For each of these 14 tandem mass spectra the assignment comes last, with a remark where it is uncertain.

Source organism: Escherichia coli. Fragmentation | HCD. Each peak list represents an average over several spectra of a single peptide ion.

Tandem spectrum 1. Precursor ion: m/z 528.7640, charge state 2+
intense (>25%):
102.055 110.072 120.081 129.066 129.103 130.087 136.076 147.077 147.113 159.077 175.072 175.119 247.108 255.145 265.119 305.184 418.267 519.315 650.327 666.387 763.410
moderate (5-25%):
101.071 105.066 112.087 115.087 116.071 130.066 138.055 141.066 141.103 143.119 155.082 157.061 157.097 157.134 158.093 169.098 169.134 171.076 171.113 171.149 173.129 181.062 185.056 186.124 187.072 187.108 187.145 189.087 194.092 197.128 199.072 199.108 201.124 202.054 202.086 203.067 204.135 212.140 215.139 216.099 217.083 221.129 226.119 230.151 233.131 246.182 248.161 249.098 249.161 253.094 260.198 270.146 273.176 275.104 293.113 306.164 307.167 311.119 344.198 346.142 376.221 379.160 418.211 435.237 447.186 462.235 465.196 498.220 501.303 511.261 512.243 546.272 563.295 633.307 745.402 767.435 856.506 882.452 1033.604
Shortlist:
1. SSN(deam)TFTLGTK [0.99]
Explained intensity: 26%
Fragment assignments: 120.081 (imm. F), 129.103 (y1-H2O), 130.087 (y1-NH3), 147.077 (a2), 147.113 (y1), 157.061 (b2-H2O), 175.072 (b2), 230.151 (y2-H2O), 248.161 (y2), 305.184 (y3), 418.267 (y4), 465.196 (internal N(deam)TFT), 501.303 (y5-H2O), 519.315 (y5), 666.387 (y6), 767.435 (y7), 882.452 (y8)

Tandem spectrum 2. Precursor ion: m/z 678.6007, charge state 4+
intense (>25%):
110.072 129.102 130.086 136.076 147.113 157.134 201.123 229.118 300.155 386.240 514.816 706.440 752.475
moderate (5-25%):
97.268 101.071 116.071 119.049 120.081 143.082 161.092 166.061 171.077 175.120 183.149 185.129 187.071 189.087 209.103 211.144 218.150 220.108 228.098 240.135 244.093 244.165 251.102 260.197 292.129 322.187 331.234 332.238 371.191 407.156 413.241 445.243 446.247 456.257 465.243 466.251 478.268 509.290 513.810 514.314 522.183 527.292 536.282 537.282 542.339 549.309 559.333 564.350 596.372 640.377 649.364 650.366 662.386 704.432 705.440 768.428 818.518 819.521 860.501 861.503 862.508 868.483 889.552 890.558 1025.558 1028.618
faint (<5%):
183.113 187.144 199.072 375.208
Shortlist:
1. STGVEASIQVKPSYGLTDSEIASMIK [0.60]
Fragment assignments: 101.071 (imm. Q), 129.102 (y1-H2O), 130.086 (y1-NH3), 136.076 (imm. Y), 147.113 (y1), 161.092 (a2), 171.077 (b2-H2O), 189.087 (b2), 228.098 (b3-H2O), 260.197 (y2), 478.268 (y4), 549.309 (y5), 662.386 (y6)

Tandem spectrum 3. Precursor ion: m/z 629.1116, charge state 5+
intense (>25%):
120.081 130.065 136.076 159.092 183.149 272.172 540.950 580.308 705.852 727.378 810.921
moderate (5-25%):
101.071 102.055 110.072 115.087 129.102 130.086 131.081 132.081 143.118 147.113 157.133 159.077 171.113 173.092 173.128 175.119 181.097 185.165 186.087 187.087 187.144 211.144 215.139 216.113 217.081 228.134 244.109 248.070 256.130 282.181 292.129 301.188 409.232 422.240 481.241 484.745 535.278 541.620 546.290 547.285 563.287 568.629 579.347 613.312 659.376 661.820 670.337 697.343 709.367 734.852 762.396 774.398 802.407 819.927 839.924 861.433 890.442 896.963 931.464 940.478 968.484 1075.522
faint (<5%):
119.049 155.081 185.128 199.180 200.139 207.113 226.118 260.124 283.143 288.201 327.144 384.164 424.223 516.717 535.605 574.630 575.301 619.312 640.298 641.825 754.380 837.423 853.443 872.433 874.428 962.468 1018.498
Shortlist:
1. TPPAGVFYQGWSATPIAN(deam)GSLGHDIHHPRG [0.90]
Explained intensity: 28%
Fragment assignments: 101.071 (imm. Q), 110.072 (imm. H), 120.081 (imm. F), 136.076 (imm. Y), 159.092 (imm. W), 171.113 (a2), 181.097 (b2-H2O), 226.118 (internal PAG), 228.134 (internal AGV), 260.124 (internal SAT), 282.181 (internal PIA), 422.240 (internal PPAGV), 424.223 (b5), 484.745 (y8++), 613.312 (y11++), 641.825 (y12++), 734.852 (y14++), 839.924 (y16++), 890.442 (y17++), 968.484 (y8), 1018.498 (b10)

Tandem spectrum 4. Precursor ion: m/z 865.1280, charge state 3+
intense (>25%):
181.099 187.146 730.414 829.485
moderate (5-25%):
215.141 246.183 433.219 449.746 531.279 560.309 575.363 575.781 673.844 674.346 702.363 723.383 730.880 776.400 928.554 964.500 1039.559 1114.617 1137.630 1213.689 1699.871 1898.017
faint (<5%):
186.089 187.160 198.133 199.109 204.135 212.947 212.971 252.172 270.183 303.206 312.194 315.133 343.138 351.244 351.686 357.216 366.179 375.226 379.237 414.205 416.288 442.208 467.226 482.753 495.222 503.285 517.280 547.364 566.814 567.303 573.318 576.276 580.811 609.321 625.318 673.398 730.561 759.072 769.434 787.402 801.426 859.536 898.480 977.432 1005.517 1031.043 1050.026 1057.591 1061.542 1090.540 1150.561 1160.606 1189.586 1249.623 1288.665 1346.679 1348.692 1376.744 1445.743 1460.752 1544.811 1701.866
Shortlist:
1. TIPVPMVVGHEYVGEVVGIGQEVKG [0.85]
Explained intensity: 39%
Fragment assignments: 187.146 (a2), 204.135 (y2), 215.141 (b2), 270.183 (internal VGI), 303.206 (y3), 312.194 (b3), 315.133 (internal GQE), 357.216 (internal EVK), 414.205 (internal GQEV), 560.309 (y5), 580.811 (b11++), 730.414 (y7), 769.434 (y8-H2O), 1114.617 (y11), 1160.606 (b11), 1544.811 (y15-H2O), 1699.871 (y16)

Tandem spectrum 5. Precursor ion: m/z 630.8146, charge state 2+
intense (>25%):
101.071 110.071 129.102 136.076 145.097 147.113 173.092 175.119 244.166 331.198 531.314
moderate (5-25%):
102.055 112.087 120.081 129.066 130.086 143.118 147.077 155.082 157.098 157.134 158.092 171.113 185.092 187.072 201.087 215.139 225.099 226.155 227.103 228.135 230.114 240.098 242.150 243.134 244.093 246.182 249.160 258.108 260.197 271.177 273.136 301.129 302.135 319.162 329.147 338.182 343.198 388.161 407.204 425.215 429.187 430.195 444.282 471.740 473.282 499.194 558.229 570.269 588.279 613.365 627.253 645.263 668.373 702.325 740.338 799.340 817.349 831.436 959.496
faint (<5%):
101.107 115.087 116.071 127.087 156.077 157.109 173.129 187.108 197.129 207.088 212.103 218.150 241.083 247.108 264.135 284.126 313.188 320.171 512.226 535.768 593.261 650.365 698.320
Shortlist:
1. TAEQYHSISPK [0.99]
Explained intensity: 69%
Fragment assignments: 101.071 (imm. Q), 101.107 (imm. K), 102.055 (imm. E), 110.071 (imm. H), 129.102 (y1-H2O), 130.086 (y1-NH3), 136.076 (imm. Y), 145.097 (a2), 147.113 (y1), 155.082 (b2-H2O), 157.098 (internal SP-CO), 173.092 (b2), 185.092 (internal SP), 201.087 (internal AE), 207.088 (internal HS-H2O), 225.099 (internal HS), 226.155 (y2-H2O), 230.114 (internal EQ-CO), 240.098 (internal EQ-H2O), 244.166 (y2), 258.108 (internal EQ), 273.136 (internal YH-CO), 284.126 (b3-H2O), 301.129 (internal YH), 302.135 (b3), 313.188 (y3-H2O), 320.171 (internal HSI-H2O), 329.147 (internal AEQ), 331.198 (y3), 338.182 (internal HSI), 388.161 (internal YHS), 425.215 (internal HSIS), 429.187 (internal QYH), 430.195 (b4), 444.282 (y4), 471.740 (y8-NH3++), 531.314 (y5), 535.768 (y9-H2O++), 558.229 (internal EQYH), 593.261 (b5), 650.365 (y6-H2O), 668.373 (y6), 799.340 (b7-H2O), 817.349 (b7), 831.436 (y7), 959.496 (y8)

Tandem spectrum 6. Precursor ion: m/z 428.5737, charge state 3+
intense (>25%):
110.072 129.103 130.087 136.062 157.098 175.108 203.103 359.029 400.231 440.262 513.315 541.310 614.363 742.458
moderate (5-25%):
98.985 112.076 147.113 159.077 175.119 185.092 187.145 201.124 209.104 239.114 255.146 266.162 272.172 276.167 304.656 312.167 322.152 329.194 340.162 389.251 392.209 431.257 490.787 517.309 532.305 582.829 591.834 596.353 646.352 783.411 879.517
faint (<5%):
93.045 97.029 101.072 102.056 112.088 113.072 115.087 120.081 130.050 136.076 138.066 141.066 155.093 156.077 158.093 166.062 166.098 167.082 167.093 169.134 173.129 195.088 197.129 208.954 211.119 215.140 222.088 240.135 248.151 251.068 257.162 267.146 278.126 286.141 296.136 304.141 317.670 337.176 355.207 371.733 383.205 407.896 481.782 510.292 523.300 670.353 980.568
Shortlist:
1. TTTTHKTLAGPR [0.99]
Explained intensity: 64%
Fragment assignments: 110.072 (imm. H), 112.088 (imm. R-NH3), 158.093 (y1-NH3), 175.108 (a2), 175.119 (y1), 185.092 (b2-H2O), 187.145 (internal TL-CO), 197.129 (internal TL-H2O), 203.103 (b2), 211.119 (internal TH-CO), 215.140 (internal TL), 239.114 (internal TH), 255.146 (y2-NH3), 257.162 (y5++), 266.162 (internal HK), 272.172 (y2), 286.141 (b3-H2O), 312.167 (y3-NH3), 322.152 (internal TTH-H2O), 329.194 (y3), 340.162 (internal TTH), 371.733 (y7++), 383.205 (y4-NH3), 400.231 (y4), 431.257 (y8-H2O++), 440.262 (y8++), 481.782 (y9-H2O++), 490.787 (y9++), 513.315 (y5), 532.305 (y10-H2O++), 541.310 (y10++), 582.829 (y11-H2O++), 591.834 (y11++), 596.353 (y6-H2O), 614.363 (y6), 670.353 (b6), 742.458 (y7), 879.517 (y8), 980.568 (y9)

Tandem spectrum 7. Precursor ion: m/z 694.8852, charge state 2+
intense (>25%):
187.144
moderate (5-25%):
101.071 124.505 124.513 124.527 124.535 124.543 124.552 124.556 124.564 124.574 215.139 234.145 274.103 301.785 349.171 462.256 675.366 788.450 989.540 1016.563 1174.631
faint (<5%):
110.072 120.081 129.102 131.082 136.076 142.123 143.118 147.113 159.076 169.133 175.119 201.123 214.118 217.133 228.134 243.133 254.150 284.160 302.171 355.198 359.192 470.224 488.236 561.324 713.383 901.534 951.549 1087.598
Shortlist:
1. TISADILNVLDSK [0.99]
Explained intensity: 58%
Fragment assignments: 129.102 (y1-H2O), 131.082 (internal SA-CO), 147.113 (y1), 159.076 (internal SA), 187.144 (a2), 201.123 (internal IS), 214.118 (internal NV), 215.139 (b2), 228.134 (internal LN), 234.145 (y2), 274.103 (internal SAD), 284.160 (b3-H2O), 302.171 (b3), 349.171 (y3), 355.198 (b4-H2O), 462.256 (y4), 470.224 (b5-H2O), 488.236 (b5), 561.324 (y5), 675.366 (y6), 788.450 (y7), 901.534 (y8), 1016.563 (y9), 1087.598 (y10), 1174.631 (y11)

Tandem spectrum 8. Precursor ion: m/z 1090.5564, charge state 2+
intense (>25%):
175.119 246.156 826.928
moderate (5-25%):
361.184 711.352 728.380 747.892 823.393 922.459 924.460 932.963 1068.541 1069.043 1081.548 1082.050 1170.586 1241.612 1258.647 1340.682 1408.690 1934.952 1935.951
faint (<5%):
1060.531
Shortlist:
1. TTLPDSAHVASASTIPNRDAR [0.90]
Explained intensity: 90%
Fragment assignments: 175.119 (y1), 246.156 (y2), 361.184 (y3), 711.352 (y6-NH3), 728.380 (y6), 747.892 (y14++), 823.393 (b8), 826.928 (y16++), 922.459 (b9), 924.460 (y18-NH3++), 932.963 (y18++), 1081.548 (precursor-H2O++), 1082.050 (precursor-NH3++), 1170.586 (y11-NH3), 1241.612 (y12-NH3), 1258.647 (y12), 1340.682 (y13-NH3), 1934.952 (b19), 1935.951 (b19 iso1)

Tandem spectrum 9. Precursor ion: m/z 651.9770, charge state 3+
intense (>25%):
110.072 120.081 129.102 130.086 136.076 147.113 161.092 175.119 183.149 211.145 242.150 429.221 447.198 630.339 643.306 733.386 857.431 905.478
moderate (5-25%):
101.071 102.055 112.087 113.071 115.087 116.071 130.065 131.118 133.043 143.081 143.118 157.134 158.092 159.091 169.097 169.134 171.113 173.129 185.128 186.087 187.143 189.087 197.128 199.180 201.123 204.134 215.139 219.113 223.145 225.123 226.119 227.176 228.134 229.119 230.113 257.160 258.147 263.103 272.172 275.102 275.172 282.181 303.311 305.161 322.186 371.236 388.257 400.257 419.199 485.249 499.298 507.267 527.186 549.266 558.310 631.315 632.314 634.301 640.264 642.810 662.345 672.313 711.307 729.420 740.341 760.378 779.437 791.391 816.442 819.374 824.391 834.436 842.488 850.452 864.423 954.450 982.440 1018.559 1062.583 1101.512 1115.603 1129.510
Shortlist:
1. TSPTHWYC(cam)AAEYVLQK [0.90]
Explained intensity: 24%
Fragment assignments: 101.071 (imm. Q), 102.055 (imm. E), 110.072 (imm. H), 129.102 (y1-H2O), 130.086 (y1-NH3), 133.043 (imm. C(cam)), 136.076 (imm. Y), 147.113 (y1), 159.091 (imm. W), 161.092 (a2), 189.087 (b2), 257.160 (y2-H2O), 258.147 (a3), 275.172 (y2), 388.257 (y3), 779.437 (y6)

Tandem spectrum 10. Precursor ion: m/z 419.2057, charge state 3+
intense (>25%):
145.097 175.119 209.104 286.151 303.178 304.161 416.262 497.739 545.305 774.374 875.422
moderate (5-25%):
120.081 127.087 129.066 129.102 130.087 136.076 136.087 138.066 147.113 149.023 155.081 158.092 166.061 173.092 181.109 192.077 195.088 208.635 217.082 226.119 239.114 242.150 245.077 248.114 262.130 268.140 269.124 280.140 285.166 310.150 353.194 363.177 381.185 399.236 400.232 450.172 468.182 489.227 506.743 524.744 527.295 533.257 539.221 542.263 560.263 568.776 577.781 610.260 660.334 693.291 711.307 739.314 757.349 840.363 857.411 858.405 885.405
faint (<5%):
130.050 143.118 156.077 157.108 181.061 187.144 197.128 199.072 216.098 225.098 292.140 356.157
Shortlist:
1. TAAHTNDELQR [0.99]
Explained intensity: 74%
Fragment assignments: 145.097 (a2), 155.081 (b2-H2O), 157.108 (y1-H2O), 158.092 (y1-NH3), 173.092 (b2), 175.119 (y1), 181.109 (internal AH-CO), 208.635 (y3++), 209.104 (internal AH), 216.098 (internal TN), 217.082 (internal DE-CO), 226.119 (b3-H2O), 239.114 (internal HT), 242.150 (internal LQ), 245.077 (internal DE), 280.140 (internal AAH), 285.166 (y2-H2O), 286.151 (y2-NH3), 292.140 (internal AHT-H2O), 303.178 (y2), 310.150 (internal AHT), 353.194 (a4), 356.157 (b7++), 363.177 (b4-H2O), 381.185 (b4), 399.236 (y3-NH3), 416.262 (y3), 468.182 (internal HTND), 497.739 (y8-H2O++), 506.743 (y8++), 527.295 (y4-H2O), 533.257 (y9-H2O++), 542.263 (y9++), 545.305 (y4), 568.776 (y10-H2O++), 577.781 (y10++), 660.334 (y5), 693.291 (b7-H2O), 711.307 (b7), 757.349 (y6-NH3), 774.374 (y6), 857.411 (y7-H2O), 858.405 (y7-H2O iso1), 875.422 (y7)

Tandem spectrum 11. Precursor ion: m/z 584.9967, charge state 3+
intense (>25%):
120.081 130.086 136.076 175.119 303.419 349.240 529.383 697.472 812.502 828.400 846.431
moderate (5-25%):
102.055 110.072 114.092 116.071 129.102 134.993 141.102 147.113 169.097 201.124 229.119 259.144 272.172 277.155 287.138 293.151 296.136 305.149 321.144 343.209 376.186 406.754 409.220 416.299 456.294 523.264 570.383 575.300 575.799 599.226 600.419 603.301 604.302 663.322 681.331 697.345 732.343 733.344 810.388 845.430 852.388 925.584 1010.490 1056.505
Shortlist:
1. TGHLNGTFLDPALIKR [0.99]
Explained intensity: 57%
Fragment assignments: 110.072 (imm. H), 120.081 (imm. F), 141.102 (internal PA-CO), 169.097 (internal PA), 175.119 (y1), 201.124 (internal LD-CO), 229.119 (internal LD), 296.136 (b3), 349.240 (y6++), 376.186 (internal FLD), 406.754 (y7++), 409.220 (b4), 416.299 (y3), 523.264 (b5), 529.383 (y4), 600.419 (y5), 663.322 (b7-H2O), 681.331 (b7), 697.472 (y6), 810.388 (b8-H2O), 812.502 (y7), 828.400 (b8), 925.584 (y8), 1056.505 (b10)

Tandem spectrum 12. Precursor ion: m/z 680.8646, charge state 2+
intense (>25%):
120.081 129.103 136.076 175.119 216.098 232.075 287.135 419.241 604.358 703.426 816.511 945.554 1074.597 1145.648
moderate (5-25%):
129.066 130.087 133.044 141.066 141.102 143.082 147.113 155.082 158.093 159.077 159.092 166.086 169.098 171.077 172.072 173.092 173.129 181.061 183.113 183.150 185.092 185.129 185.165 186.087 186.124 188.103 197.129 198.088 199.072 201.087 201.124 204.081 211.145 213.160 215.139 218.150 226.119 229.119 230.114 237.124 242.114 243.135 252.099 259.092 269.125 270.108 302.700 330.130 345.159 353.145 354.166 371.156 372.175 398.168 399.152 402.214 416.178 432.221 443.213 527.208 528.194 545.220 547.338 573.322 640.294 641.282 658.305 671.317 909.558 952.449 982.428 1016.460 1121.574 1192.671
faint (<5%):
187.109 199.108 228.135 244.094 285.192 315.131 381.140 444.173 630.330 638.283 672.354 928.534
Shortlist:
1. TNAEELVGKPFR [0.99]
Explained intensity: 62%
Fragment assignments: 120.081 (imm. F), 158.093 (y1-NH3), 173.092 (internal AE-CO), 175.119 (y1), 185.165 (internal LV-CO), 186.087 (internal NA), 186.124 (internal GK), 188.103 (a2), 198.088 (b2-H2O), 199.072 (b2-NH3), 201.087 (internal AE), 213.160 (internal LV), 215.139 (internal EL-CO), 216.098 (b2), 243.135 (internal EL), 259.092 (internal EE), 269.125 (b3-H2O), 270.108 (b3-NH3), 285.192 (internal VGK), 287.135 (b3), 315.131 (internal NAE), 330.130 (internal AEE), 354.166 (internal EEL-H2O), 372.175 (internal EEL), 398.168 (b4-H2O), 399.152 (b4-NH3), 402.214 (y3-NH3), 416.178 (b4), 419.241 (y3), 443.213 (internal AEEL), 444.173 (internal NAEE), 527.208 (b5-H2O), 528.194 (b5-NH3), 545.220 (b5), 547.338 (y4), 573.322 (y10++), 604.358 (y5), 640.294 (b6-H2O), 641.282 (b6-NH3), 658.305 (b6), 672.354 (precursor-NH3++), 703.426 (y6), 816.511 (y7), 928.534 (y8-NH3), 945.554 (y8), 1074.597 (y9)

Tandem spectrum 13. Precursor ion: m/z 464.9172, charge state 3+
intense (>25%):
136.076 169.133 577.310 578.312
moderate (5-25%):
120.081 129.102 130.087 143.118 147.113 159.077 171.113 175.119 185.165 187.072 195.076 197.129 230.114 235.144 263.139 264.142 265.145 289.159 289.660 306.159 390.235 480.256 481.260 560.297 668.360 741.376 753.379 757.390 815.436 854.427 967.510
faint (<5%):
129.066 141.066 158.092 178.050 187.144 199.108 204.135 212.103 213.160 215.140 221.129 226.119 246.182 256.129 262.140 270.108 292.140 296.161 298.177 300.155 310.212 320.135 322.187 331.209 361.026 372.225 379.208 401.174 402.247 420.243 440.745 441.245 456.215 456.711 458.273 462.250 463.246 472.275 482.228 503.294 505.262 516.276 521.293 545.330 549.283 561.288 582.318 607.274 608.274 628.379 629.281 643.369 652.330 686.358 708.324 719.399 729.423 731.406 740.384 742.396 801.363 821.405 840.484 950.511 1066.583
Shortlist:
1. TQPVLTTFDKDK [0.90]
Explained intensity: 15%
Fragment assignments: 120.081 (imm. F), 129.102 (y1-H2O), 130.087 (y1-NH3), 147.113 (y1), 212.103 (b2-H2O), 230.114 (b2), 262.140 (y2), 372.225 (y3-H2O), 390.235 (y3), 505.262 (y4), 582.318 (y10++), 652.330 (y5), 753.379 (y6), 854.427 (y7), 967.510 (y8), 1066.583 (y9)

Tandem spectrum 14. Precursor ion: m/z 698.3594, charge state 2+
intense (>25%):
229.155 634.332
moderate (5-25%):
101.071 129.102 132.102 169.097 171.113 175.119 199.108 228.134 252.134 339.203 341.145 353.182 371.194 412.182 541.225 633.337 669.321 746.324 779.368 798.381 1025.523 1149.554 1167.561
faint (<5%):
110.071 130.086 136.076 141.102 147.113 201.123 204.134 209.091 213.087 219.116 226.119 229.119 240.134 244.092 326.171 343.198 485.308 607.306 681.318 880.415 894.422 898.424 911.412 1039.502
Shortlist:
1. TPATPDQAEKQPL [0.99]
Explained intensity: 53%
Fragment assignments: 101.071 (imm. Q), 132.102 (y1), 141.102 (internal PA-CO), 169.097 (internal PA), 171.113 (a2), 199.108 (b2), 213.087 (internal PD), 226.119 (internal QP), 229.155 (y2), 244.092 (internal DQ), 252.134 (b3-H2O), 339.203 (y3-H2O), 341.145 (internal PDQ), 343.198 (y6++), 353.182 (b4-H2O), 371.194 (b4), 412.182 (internal PDQA), 485.308 (y4), 541.225 (internal PDQAE), 669.321 (internal PDQAEK), 911.412 (b9), 1025.523 (y9), 1039.502 (b10), 1149.554 (b11-H2O), 1167.561 (b11)